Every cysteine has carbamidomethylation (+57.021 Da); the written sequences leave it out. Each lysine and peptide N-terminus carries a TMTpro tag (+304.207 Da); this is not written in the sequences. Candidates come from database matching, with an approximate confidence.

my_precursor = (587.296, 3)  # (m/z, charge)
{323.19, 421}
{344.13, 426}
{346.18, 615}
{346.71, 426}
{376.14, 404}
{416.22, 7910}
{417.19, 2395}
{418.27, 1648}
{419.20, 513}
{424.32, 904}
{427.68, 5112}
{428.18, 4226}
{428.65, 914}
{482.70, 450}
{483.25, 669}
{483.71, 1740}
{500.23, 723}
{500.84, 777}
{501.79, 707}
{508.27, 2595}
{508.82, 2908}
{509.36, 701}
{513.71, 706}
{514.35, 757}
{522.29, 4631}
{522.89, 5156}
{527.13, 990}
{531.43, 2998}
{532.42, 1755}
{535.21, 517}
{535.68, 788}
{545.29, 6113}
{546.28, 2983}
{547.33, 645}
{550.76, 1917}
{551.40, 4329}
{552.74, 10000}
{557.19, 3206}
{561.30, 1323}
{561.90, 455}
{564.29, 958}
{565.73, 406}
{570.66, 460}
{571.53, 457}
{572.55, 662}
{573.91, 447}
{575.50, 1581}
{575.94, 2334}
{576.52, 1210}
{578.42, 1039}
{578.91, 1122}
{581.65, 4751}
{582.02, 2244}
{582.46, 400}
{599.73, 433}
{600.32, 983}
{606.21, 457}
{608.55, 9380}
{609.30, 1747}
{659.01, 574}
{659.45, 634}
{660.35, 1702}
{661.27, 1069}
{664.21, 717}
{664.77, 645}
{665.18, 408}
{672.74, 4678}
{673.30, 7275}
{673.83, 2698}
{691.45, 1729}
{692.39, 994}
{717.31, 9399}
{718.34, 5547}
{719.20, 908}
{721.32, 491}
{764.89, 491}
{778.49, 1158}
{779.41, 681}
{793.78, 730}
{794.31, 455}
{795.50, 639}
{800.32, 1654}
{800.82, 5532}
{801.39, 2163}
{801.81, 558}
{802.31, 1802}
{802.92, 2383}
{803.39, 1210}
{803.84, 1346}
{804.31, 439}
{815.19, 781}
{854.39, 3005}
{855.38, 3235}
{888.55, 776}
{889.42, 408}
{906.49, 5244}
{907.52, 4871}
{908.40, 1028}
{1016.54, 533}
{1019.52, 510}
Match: LICSQHGDEPSGR
Confidence: confident
Mods: only the fixed ones | Chemical formula: C66[13C]7H119N21[15N]2O25S | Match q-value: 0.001 | Precursor neutral mass: 1758.866 Da | Cleavage: one end was not made by the enzyme | Residues the ladder does not order: L1-I2, G12-R13
Peaks accounted for: 416.22 (y4+), 545.29 (y5+), 660.35 (y6+), 717.31 (y7+), 854.39 (y8+), 427.68 (y8++), 535.21 (y10++), 531.43 (b2+), 691.45 (b3+), 778.49 (b4+), 906.49 (b5+), 522.29 (b6++), 550.76 (b7++), 608.55 (b8++), 673.30 (b9++), 721.32 (b10++), 764.89 (b11++), 888.55 (b5-H2O+), 581.65 (prec-H2O+++), 417.19 (y4+ isotope), 546.28 (y5+ isotope), 692.39 (b3+ isotope), 718.34 (y7+ isotope), 779.41 (b4+ isotope), 889.42 (b5-H2O+ isotope)

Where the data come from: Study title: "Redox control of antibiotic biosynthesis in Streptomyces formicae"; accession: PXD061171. Organism: Streptomyces formicae. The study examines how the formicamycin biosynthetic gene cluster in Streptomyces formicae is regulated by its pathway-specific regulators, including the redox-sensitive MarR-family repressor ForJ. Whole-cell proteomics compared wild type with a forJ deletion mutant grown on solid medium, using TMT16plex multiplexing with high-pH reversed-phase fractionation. Recorded for this sample: material: whole-cell biomass; medium: SFM agar; time: 5 days growth. The digestion used trypsin. Instrument and fragmentation method: Orbitrap Eclipse, CID. Fragment m/z values are accurate only to about 0.5.